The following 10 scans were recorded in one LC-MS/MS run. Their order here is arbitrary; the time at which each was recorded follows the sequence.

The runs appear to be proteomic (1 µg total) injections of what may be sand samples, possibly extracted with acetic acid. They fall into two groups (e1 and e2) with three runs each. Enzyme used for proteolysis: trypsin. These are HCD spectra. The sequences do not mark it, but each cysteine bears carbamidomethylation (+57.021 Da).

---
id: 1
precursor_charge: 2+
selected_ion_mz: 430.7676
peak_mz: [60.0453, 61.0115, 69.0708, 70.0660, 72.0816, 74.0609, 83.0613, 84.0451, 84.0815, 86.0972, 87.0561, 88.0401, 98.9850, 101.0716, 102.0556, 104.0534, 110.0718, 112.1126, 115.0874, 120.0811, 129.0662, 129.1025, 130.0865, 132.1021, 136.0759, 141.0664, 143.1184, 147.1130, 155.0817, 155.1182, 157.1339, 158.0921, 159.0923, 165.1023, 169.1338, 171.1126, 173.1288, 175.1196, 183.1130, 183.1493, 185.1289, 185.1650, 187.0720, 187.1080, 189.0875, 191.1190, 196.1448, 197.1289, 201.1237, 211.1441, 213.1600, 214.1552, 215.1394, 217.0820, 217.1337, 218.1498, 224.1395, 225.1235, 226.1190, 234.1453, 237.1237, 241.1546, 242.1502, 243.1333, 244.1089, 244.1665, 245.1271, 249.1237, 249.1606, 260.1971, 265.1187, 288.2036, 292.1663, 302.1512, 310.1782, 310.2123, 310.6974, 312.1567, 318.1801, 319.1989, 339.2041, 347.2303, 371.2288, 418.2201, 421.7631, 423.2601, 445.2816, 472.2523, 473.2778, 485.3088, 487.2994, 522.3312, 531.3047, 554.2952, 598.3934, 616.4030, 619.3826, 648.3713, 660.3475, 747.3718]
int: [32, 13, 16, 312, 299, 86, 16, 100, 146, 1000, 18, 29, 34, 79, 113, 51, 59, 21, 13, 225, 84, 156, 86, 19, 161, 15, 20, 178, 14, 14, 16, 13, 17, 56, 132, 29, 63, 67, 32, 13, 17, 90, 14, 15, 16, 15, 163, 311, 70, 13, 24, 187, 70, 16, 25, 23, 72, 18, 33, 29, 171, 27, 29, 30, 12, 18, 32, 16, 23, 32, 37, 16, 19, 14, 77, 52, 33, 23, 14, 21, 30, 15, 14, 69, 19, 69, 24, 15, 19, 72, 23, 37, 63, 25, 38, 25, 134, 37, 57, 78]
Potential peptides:
1. QIPVLYK	98%
Peak identities: L/I immonium 86.0972, P immonium 70.0660, PV internal 197.1289, V immonium 72.0816, a2 214.1552, y1 147.1130, Y immonium 136.0759, y1-H2O 129.1025, K-NH3 immonium 84.0815, y5 619.3826, PV-CO internal 169.1338, Q-NH3 immonium 84.0451, VL-CO internal 185.1650, y1-NH3 130.0865, a1 101.0716, y2 310.1782, b2-H2O 224.1395, y3 423.2601, IPV internal 310.2123, y4 522.3312, b3 339.2041, b2 242.1502, VL internal 213.1600, PVLY internal 473.2778, p-H2O++ 421.7631, y2-H2O 292.1663, b2-NH3 225.1235, IP-CO internal 183.1493, IP internal 211.1441
RT: 33.1 min

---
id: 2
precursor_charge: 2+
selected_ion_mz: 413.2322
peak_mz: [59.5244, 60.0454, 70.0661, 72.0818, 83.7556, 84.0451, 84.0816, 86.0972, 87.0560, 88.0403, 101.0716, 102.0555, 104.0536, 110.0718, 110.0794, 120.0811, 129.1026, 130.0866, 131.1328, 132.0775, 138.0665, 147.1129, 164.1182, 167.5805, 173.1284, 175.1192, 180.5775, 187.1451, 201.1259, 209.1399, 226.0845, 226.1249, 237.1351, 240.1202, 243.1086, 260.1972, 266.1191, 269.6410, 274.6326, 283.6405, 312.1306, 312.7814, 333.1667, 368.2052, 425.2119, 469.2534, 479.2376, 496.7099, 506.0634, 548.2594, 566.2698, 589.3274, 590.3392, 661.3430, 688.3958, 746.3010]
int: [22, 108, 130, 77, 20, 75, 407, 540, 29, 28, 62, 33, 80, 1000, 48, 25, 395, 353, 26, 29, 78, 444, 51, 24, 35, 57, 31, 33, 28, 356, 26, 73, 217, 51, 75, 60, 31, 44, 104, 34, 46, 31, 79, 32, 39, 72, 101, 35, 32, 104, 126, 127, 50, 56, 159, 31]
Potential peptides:
1. HVNQSLK	99%
Peak identities: H immonium 110.0718, L/I immonium 86.0972, y1 147.1129, K-NH3 immonium 84.0816, y1-H2O 129.1026, a2 209.1399, y1-NH3 130.0866, b2 237.1351, y6 688.3958, y5 589.3274, b5 566.2698, S immonium 60.0454, b5-H2O 548.2594, b5-H2O++ 274.6326, b4 479.2376, b3-H2O 333.1667, V immonium 72.0818, NQ internal 243.1086, Q-NH3 immonium 84.0451, Q immonium 101.0716, y2 260.1972, b6-H2O 661.3430, b4++ 240.1202, b5++ 283.6405, N immonium 87.0560
RT: 6.5 min

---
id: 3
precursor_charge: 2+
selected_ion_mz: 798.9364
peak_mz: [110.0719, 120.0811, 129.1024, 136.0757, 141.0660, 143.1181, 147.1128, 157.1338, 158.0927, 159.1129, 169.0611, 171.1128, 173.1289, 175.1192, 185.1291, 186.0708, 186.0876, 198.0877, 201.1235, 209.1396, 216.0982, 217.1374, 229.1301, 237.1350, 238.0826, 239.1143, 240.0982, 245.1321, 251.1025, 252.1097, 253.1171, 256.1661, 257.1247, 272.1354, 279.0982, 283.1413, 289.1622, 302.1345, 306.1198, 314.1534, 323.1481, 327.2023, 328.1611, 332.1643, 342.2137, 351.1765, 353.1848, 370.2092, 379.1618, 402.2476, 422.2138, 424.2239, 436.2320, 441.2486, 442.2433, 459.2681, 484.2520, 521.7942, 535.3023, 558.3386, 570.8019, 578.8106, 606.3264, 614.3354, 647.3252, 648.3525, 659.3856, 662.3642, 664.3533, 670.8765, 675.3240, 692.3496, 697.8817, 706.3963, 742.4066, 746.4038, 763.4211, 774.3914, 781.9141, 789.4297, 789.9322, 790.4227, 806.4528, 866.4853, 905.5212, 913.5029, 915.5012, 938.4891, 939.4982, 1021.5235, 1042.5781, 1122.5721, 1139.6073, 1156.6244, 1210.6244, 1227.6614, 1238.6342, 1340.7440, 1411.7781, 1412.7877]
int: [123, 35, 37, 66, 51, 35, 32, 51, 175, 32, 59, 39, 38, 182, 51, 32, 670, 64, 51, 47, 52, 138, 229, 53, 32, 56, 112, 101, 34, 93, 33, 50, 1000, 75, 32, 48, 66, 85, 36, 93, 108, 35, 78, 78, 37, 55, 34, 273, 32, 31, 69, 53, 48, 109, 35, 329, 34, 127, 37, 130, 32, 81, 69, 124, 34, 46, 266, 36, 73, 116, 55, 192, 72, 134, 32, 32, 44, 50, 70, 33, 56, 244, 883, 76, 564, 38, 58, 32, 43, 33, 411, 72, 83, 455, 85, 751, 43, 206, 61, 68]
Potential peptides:
1. NAAIANHVFTVGINR	99%
Peak identities: b3 257.1247, y7 806.4528, y11 1227.6614, b2 186.0876, y8 905.5212, y10 1156.6244, y9 1042.5781, y4 459.2681, b4 370.2092, y6 659.3856, p-NH3++ 790.4227, a3 229.1301, y12 1340.7440, b7 692.3496, y1 175.1192, a2 158.0927, y13++ 706.3963, y5 558.3386, y9++ 521.7942, y11++ 614.3354, H immonium 110.0719, y12++ 670.8765, b3-NH3 240.0982, b5 441.2486, ANH internal 323.1481, NH internal 252.1097, y11-NH3 1210.6244, y10-NH3 1139.6073, y10++ 578.8106, y2-NH3 272.1354, a7 664.3533, y13-NH3++ 697.8817, ANHV internal 422.2138, y13 isotope 1412.7877, y2 289.1622, y13 1411.7781, b2-NH3 169.0611, b3-H2O 239.1143, p-H2O++ 789.9322, NHV internal 351.1765, b7-NH3 675.3240, b5-NH3 424.2239, HV internal 237.1350, TV internal 201.1235, AI internal 185.1291, AI-CO internal 157.1338, AAI internal 256.1661, b8-NH3 774.3914, IANH internal 436.2320, HV-CO internal 209.1396, GI internal 171.1128, TV-CO internal 173.1289, a4 342.2137, y12-NH3++ 662.3642, y4-NH3 442.2433, F immonium 120.0811, GI-CO internal 143.1181, AAIA internal 327.2023, b4-NH3 353.1848, b10-H2O 1021.5235, y7-NH3 789.4297, b9 938.4891, y3 402.2476
RT: 39.5 min

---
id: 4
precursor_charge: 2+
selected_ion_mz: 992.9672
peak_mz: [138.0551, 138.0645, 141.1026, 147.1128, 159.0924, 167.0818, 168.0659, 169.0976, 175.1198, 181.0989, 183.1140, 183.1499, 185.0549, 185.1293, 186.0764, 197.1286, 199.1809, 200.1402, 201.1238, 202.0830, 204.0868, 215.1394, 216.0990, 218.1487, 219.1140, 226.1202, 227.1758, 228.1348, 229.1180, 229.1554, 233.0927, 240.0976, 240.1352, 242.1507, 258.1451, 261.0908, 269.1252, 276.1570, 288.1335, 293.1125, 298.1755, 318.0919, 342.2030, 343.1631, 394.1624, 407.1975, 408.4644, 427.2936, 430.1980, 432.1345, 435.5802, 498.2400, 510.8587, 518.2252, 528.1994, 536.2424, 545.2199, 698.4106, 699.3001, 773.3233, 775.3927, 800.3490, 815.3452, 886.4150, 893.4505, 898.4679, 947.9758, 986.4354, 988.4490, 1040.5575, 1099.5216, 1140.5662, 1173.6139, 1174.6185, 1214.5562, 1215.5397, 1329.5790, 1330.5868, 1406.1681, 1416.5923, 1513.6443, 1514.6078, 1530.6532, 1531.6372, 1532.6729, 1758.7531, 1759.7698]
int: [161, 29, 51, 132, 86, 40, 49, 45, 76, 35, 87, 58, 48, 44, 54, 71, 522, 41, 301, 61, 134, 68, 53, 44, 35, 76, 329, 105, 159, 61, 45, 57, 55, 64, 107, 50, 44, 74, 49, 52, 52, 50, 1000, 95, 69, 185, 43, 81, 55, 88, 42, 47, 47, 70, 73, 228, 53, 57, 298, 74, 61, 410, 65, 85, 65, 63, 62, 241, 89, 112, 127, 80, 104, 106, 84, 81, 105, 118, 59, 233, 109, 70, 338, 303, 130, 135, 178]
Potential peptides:
1. ILDINSDDLWTYEMEK	99%
Peak identities: b3 342.2030, a2 199.1809, y6 800.3490, y12 1530.6532, b2 227.1758, LD-CO internal 201.1238, y5 699.3001, y7 986.4354, y11 1416.5923, y4 536.2424, y3 407.1975, y14 isotope 1759.7698, LD internal 229.1180, y14 1758.7531, y1 147.1128, y8 1099.5216, y10 isotope 1330.5868, y12-NH3 1513.6443, y2-H2O 258.1451, y10 1329.5790, IN internal 228.1348, DIN internal 343.1631, NSDD internal 432.1345, W immonium 159.0924, b8 886.4150, y9 1214.5562, y2 276.1570, y4-H2O 518.2252, TYE internal 394.1624, NS internal 202.0830, DINS internal 430.1980, YE internal 293.1125, EM internal 261.0908, SDD internal 318.0919, WT internal 288.1335, IN-CO internal 200.1402
RT: 69.8 min

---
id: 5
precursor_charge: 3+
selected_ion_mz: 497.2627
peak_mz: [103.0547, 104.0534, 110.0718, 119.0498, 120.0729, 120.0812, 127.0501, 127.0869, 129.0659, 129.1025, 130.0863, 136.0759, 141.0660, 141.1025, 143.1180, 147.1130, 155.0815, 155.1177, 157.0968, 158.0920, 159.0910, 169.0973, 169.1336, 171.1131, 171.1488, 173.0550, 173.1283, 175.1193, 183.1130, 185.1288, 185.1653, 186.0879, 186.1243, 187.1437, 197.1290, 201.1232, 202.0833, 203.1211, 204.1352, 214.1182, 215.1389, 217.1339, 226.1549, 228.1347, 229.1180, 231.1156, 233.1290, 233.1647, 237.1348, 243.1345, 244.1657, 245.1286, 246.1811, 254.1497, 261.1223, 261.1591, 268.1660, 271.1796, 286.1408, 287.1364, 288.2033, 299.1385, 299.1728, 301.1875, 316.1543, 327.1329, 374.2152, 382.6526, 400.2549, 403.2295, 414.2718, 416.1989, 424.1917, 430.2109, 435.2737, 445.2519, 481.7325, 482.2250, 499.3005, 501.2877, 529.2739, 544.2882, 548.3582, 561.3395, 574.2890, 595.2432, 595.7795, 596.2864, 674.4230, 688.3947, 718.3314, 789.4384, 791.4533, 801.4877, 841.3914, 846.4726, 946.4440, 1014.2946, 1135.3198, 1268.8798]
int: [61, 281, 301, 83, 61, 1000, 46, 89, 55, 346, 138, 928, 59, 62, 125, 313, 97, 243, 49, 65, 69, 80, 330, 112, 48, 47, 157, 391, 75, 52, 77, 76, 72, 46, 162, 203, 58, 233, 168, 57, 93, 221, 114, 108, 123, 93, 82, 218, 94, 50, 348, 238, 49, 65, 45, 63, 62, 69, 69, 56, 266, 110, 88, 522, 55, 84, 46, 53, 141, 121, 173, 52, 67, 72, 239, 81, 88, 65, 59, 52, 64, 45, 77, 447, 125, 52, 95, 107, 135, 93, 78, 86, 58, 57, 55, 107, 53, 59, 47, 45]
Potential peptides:
1. VMAGGLDGDIFIGPK	99%
Peak identities: F immonium 120.0812, y3 301.1875, y5 561.3395, y2 244.1657, y1-H2O 129.1025, y1 147.1130, M immonium 104.0534, a2 203.1211, y4 414.2718, y1-NH3 130.0863, y6 674.4230, y2-H2O 226.1549, GGL internal 228.1347, y8 846.4726, b2 231.1156, AGGL internal 299.1728, AGG internal 186.0879, GLD internal 286.1408, IGP internal 268.1660, b5 416.1989
RT: 57.0 min

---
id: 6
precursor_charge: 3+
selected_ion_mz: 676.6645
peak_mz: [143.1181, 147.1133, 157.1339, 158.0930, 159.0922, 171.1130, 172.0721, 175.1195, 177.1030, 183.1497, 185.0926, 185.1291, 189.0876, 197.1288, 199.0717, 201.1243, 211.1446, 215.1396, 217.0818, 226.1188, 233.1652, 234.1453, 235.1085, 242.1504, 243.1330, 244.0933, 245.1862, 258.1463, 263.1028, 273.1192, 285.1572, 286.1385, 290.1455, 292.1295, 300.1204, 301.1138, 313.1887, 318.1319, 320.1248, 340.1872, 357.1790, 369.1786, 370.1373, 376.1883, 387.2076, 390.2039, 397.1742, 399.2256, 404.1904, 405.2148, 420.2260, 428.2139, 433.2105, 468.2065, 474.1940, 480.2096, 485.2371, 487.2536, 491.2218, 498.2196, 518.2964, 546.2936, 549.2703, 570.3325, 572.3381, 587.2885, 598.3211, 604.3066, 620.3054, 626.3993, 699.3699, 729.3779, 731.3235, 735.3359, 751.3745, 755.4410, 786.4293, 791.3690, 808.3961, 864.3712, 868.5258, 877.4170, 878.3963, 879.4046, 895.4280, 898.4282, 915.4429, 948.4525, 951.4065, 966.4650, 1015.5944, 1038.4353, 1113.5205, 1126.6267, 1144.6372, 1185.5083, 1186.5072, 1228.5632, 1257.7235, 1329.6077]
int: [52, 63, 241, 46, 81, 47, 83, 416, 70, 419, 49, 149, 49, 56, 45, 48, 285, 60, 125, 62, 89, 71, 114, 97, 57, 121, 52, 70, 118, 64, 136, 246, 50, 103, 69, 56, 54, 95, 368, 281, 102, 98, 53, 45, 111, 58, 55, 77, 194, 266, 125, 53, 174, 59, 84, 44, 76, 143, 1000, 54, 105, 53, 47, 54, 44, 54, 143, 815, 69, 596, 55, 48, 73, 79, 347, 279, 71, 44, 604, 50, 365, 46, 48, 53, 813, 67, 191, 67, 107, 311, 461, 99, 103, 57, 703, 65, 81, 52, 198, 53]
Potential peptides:
1. ALQDGLTTDFASGFISNDR	99%
Peak identities: y4 491.2218, y5 604.3066, y8 895.4280, y7 808.3961, y1 175.1195, y6 751.3745, y9 966.4650, SGFI internal 405.2148, DGL internal 286.1385, a2 157.1339, y3 404.1904, b9 915.4429, b2 185.1291, b6 598.3211, TD internal 217.0818, QD internal 244.0933, DF internal 263.1028, DF-CO internal 235.1085, SGF internal 292.1295, LQD internal 357.1790, LQ internal 242.1504, TTD internal 318.1319, y4-NH3 474.1940, b5 485.2371, TTD-H2O internal 300.1204, y9-H2O 948.4525, y2-NH3 273.1192, LT internal 215.1396, b5-NH3 468.2065, LT-H2O internal 197.1288, QDG internal 301.1138, b7 699.3699, b3 313.1887, y12 1329.6077, b4 428.2139, y8-NH3 isotope 879.4046, y11 1228.5632, GL-CO internal 143.1181, y2 290.1455, TD-CO internal 189.0876, IS internal 201.1243, y8-NH3 878.3963, GL internal 171.1130, y1-NH3 158.0930, y8-H2O 877.4170, y6++ 376.1883, TD-H2O internal 199.0717, y7-NH3 791.3690
RT: 66.2 min

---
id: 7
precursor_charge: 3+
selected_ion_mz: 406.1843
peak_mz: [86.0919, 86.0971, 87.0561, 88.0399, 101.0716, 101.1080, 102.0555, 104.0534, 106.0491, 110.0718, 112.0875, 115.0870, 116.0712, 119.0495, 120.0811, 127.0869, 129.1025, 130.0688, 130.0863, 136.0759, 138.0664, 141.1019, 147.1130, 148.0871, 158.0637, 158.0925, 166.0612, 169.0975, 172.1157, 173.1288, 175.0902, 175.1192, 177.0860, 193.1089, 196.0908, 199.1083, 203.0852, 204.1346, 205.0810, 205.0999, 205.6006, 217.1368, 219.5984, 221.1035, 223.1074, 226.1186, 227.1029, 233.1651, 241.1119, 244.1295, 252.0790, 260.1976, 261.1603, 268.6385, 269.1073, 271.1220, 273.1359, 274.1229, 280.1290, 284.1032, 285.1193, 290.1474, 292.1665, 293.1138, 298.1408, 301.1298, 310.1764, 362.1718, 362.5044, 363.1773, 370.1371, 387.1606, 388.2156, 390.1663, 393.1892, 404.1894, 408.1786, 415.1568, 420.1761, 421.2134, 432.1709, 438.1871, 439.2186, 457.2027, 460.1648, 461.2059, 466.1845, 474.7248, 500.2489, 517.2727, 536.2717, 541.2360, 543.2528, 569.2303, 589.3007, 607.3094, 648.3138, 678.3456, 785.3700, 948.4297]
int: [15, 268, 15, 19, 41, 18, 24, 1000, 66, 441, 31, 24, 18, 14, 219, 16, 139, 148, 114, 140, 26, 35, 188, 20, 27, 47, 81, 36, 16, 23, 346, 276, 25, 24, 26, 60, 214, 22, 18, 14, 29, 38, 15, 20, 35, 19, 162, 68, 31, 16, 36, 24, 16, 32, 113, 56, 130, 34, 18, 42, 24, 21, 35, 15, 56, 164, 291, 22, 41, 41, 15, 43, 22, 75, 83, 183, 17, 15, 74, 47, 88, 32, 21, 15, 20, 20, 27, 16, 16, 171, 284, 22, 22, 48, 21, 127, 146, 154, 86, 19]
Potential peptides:
1. MHYHMINDR	99%
Peak identities: M immonium 104.0534, H immonium 110.0718, y1 175.1192, L/I immonium 86.0971, y3 404.1894, y4 517.2727, HY internal 301.1298, y5 648.3138, Y immonium 136.0759, HY-CO internal 273.1359, b2 269.1073, b3 432.1709, y6 785.3700, y6++ 393.1892, b4 569.2303, y1-NH3 158.0925, y3-NH3 387.1606, y8+++ 362.5044, HYH internal 438.1871, a2 241.1119, R-NH3 immonium 112.0875, b4++ 285.1193, a4 541.2360, y8++ 543.2528, y2 290.1474, D immonium 88.0399, y7 948.4297, y7++ 474.7248, y4-NH3 500.2489, N immonium 87.0561
Apparently also in the isolation window: MAAPEYK, 2+, precursor 405.20. Ions: y1 147.1130, b2 203.0852, b3 274.1229, y2 310.1764, y3 439.2186, y4 536.2717, y5 607.3094, y6 678.3456
RT: 15.1 min

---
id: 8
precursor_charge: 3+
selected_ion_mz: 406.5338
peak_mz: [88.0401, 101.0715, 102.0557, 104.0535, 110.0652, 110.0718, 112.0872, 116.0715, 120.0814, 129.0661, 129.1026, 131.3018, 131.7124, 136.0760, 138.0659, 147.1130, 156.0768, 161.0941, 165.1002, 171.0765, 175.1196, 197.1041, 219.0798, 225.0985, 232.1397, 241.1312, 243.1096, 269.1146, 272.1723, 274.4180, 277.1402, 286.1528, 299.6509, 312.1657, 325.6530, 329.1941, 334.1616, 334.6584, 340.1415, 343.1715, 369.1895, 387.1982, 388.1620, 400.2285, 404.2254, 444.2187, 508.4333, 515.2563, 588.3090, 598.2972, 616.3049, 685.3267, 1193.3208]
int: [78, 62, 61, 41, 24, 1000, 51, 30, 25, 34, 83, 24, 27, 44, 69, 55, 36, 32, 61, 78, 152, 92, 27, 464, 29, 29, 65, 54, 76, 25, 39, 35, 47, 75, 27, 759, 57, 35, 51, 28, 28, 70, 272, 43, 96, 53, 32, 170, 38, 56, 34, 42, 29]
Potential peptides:
1. RETQTSADPGR	99%
Peak identities: y3 329.1941, b4 515.2563, y1 175.1196, D immonium 88.0401, y3-NH3 312.1657, b3 387.1982, Q immonium 101.0715, y3++ 165.1002, E immonium 102.0557, b5-H2O 598.2972, y4 444.2187, R-NH3 immonium 112.0872, b5-H2O++ 299.6509, b6-H2O 685.3267, a5 588.3090, b2 286.1528, b5 616.3049, y2 232.1397, b6-H2O++ 343.1715, b3-H2O 369.1895
RT: 6.2 min

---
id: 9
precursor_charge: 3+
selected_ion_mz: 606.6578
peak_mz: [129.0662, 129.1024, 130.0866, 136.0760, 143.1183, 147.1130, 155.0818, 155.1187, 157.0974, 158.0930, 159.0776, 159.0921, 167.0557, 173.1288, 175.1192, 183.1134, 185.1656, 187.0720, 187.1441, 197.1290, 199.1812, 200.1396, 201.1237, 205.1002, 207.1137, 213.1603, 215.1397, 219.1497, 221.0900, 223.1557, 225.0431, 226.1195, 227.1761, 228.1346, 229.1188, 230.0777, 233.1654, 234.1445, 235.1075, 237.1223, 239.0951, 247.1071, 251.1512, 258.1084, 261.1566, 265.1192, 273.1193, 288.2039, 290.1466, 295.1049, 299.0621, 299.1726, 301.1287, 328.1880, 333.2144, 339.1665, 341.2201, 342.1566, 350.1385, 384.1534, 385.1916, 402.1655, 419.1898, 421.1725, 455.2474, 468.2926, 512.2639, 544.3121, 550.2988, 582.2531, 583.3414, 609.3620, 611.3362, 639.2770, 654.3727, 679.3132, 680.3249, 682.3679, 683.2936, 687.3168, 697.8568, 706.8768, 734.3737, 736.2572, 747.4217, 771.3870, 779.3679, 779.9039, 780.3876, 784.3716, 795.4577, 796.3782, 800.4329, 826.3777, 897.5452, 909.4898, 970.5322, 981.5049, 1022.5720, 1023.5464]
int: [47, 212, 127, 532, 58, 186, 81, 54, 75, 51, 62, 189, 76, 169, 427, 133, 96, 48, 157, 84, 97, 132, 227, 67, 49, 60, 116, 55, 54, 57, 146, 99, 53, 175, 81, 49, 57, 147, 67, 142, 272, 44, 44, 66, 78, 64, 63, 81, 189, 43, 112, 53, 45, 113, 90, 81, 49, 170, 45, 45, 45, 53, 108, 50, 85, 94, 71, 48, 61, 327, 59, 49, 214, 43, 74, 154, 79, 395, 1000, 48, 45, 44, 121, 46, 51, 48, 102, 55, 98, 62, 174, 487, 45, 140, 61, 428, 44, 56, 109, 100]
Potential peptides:
1. FGHLGVAINLITYEDR	99%
Peak identities: y5 683.2936, Y immonium 136.0760, y6 796.3782, b9 909.4898, y1 175.1192, b7 682.3679, y4 582.2531, b6 611.3362, GV-CO internal 129.1024, y2 290.1466, IN internal 228.1346, b8 795.4577, b3 342.1566, IT-CO internal 187.1441, TY-CO internal 237.1223, IN-CO internal 200.1396, IT internal 215.1397, b10 1022.5720, y3 419.1898, y6-NH3 779.3679, LI-CO internal 199.1812, b4 455.2474, IT-H2O internal 197.1290, GV internal 157.0974, a7 654.3727, b5 512.2639, b2 205.1002, TY internal 265.1192, y2-NH3 273.1193, HL-CO internal 223.1557, AIN internal 299.1726, y3-NH3 402.1655, LI internal 227.1761, y1-NH3 158.0930, INL internal 341.2201, TY-H2O internal 247.1071, HL internal 251.1512
RT: 60.4 min

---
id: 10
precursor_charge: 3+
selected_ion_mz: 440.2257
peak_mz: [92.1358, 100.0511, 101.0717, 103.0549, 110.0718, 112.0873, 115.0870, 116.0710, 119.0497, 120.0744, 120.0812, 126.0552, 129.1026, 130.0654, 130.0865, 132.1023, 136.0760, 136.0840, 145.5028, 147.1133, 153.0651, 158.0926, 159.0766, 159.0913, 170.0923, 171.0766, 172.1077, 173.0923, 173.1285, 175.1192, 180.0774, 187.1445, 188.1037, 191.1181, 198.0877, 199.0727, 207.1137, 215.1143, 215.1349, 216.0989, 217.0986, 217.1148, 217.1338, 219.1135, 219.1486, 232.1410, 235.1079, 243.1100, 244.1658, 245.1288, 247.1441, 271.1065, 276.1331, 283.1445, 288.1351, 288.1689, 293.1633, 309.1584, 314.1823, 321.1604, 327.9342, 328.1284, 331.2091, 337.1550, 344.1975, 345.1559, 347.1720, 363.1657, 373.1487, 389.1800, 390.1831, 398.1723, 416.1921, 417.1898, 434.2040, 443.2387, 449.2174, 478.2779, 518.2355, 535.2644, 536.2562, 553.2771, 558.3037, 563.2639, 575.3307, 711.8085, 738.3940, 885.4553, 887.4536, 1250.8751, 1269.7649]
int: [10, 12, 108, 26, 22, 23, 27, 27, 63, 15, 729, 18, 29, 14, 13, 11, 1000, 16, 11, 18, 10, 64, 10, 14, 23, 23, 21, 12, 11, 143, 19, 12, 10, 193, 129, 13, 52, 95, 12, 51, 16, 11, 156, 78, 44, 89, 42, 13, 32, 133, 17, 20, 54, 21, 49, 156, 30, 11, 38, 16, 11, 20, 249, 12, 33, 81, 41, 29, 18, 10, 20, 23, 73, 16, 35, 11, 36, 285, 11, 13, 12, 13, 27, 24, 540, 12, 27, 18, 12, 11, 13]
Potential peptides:
1. AFQSFYPFVGR	99%
Peak identities: Y immonium 136.0760, F immonium 120.0812, y5 575.3307, y4 478.2779, y3 331.2091, a2 191.1181, y5++ 288.1689, PF-CO internal 217.1338, y1 175.1192, PF internal 245.1288, QS-H2O internal 198.0877, Q immonium 101.0717, y2-NH3 215.1143, y2 232.1410, FQS-H2O internal 345.1559, b2 219.1135, b4-H2O 416.1921, y1-NH3 158.0926, FQ internal 276.1331, SF-CO internal 207.1137, QS internal 216.0989, FV-CO internal 219.1486, SF internal 235.1079, b3 347.1720, y3-NH3 314.1823, b4 434.2040, PFV internal 344.1975, FQS internal 363.1657, y6 738.3940, y5-NH3 558.3037, b5-H2O 563.2639, R-NH3 immonium 112.0873, SFY internal 398.1723, y7 885.4553, FV internal 247.1441, SF-H2O internal 217.0986, y7++ 443.2387, QS-CO internal 188.1037
RT: 60.4 min